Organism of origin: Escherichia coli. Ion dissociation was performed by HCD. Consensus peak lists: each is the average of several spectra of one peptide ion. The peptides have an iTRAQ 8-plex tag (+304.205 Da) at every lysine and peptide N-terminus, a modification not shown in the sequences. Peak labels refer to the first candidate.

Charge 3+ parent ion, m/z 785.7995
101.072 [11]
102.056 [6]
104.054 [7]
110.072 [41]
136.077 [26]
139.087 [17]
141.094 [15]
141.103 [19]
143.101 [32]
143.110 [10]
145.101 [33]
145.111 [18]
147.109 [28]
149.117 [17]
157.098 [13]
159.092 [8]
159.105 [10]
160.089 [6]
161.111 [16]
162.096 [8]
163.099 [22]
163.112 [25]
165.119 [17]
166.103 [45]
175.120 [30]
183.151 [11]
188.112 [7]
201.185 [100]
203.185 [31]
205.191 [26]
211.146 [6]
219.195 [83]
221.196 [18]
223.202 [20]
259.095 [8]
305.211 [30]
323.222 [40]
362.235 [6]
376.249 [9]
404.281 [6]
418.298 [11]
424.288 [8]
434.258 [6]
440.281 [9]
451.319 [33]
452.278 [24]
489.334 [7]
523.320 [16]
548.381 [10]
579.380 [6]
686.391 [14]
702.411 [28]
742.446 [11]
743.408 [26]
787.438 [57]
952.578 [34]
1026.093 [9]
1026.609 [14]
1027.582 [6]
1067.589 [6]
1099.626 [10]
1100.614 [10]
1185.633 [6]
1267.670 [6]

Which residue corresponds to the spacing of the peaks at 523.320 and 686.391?
The step is 163.071; tyrosine (Y) has residue mass 163.063 and matches it.

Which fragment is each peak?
{"101.072": "imm. Q", "136.077": "imm. Y", "305.211": "tag ion", "424.288": "a1+", "451.319": "y1+", "452.278": "b1+", "523.320": "b2+", "579.380": "y2+", "686.391": "b3+", "702.411": "b7++", "742.446": "y3+", "743.408": "b4+", "952.578": "y5+", "1067.589": "y6+"}

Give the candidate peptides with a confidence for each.
FAYGIKDPIYQK, confident, 99%

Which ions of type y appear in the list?
y1, y2, y3, y5 and y6.